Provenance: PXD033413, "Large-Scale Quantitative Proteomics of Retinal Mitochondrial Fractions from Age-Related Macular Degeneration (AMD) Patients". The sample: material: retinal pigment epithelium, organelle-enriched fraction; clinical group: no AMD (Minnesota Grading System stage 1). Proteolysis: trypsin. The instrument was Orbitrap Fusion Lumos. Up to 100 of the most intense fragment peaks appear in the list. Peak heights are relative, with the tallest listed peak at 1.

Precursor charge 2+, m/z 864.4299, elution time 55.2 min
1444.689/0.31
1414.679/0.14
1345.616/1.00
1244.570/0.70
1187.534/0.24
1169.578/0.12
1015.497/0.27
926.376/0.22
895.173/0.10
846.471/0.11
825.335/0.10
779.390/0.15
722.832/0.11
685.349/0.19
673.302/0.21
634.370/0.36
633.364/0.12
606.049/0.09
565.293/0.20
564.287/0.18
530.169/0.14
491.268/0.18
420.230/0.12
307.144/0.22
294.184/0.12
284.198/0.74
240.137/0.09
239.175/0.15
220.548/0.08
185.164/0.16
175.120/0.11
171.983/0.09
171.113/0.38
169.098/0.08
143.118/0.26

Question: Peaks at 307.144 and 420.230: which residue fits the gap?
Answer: Subtraction gives 113.086, which matches the residue mass of leucine or isoleucine (L/I) (113.084).

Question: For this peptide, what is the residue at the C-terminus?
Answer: Lysine [K].

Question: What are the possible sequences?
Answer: AVLVTGGDC[+57.0215]GLGHALC[+57.0215]K
Posterior probability: 99%
Other possibilities: -

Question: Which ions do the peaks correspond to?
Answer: 1345.616 = y13; 284.198 = b3; 1244.570 = y12; 171.113 = b2; 1444.689 = y14; 1015.497 = y9; 143.118 = a2; 1187.534 = y11; 307.144 = y2; 673.302 = y13++; 685.349 = y6; 491.268 = y4; 779.390 = y15++; 420.230 = y3; 722.832 = y14++

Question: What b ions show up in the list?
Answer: b2 and b3.

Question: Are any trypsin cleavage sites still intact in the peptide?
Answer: Zero missed sites.